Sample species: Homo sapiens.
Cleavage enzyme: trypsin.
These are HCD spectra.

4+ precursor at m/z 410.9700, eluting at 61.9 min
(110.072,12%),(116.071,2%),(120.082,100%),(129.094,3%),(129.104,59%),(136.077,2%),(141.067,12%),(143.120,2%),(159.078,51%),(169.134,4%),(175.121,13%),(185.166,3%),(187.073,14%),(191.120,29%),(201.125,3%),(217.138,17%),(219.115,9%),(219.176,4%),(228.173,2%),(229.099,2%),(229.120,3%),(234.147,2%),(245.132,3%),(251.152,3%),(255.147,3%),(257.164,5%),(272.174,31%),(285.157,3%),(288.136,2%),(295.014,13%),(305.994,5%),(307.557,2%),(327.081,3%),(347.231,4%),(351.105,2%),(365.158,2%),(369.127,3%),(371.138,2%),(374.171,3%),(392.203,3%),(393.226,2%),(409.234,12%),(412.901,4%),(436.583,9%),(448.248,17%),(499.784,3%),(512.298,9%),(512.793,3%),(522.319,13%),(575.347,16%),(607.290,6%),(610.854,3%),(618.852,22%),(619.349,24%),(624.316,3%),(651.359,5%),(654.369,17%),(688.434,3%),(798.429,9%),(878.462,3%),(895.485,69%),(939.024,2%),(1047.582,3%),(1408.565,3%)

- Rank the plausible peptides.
  DAFAGGVKPFELHPR
Conf.: 90%

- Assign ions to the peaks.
  y1 = 175.121, y2 = 272.174, y3 = 409.234, y4 = 522.319, y5 = 651.359, y6 = 798.429, y7 = 895.485, y7^2 = 448.248, y8^2 = 512.298, y11^2 = 618.852, y11^3 = 412.901, y12^2 = 654.369, y12^3 = 436.583, b2 = 187.073, y2-NH3 = 255.147, y3-NH3 = 392.203, y7-NH3 = 878.462, a2 = 159.078, int(AF-CO) = 191.120, int(AF) = 219.115, int(VK) = 228.173, int(PF) = 245.132, int(LH) = 251.152, int(AGGV) = 285.157, int(PFELH) = 624.316, imm(H) = 110.072, imm(F) = 120.082, y11^2 M+1 = 619.349